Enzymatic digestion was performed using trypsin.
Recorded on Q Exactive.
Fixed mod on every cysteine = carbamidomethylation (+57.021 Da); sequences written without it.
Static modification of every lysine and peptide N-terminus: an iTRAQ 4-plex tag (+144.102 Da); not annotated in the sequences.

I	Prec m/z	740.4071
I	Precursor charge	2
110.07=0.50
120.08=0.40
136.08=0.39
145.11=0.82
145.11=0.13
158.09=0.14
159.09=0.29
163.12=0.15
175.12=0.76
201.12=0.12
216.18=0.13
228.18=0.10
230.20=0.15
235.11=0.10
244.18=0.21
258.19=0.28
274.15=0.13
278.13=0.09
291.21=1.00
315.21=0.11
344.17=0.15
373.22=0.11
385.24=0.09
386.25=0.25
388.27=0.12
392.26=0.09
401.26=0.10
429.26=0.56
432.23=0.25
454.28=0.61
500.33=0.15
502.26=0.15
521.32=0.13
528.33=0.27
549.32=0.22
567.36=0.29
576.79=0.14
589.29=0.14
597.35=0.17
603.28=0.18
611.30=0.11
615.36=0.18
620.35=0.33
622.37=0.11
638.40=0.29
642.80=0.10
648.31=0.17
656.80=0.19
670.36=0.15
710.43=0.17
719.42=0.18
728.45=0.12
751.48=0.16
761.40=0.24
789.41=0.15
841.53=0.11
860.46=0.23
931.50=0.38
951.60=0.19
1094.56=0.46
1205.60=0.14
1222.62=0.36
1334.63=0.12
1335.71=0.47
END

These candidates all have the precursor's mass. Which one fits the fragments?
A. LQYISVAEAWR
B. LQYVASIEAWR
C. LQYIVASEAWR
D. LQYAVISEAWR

Candidate D. Matched ions (b and y): 8 for A, 10 for B, 9 for C and 13 for D.

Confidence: 99%
Annotation: 136.08 Y immonium; 145.11 tag ion; 158.09 y1-NH3; 159.09 W immonium; 175.12 y1; 230.20 a1; 258.19 b1; 344.17 y2-NH3; 386.25 b2; 432.23 y3; 521.32 a3; 549.32 b3; 620.35 b4; 648.31 y5; 719.42 b5; 761.40 y6; 860.46 y7; 931.50 y8; 1094.56 y9; 1205.60 y10-NH3; 1222.62 y10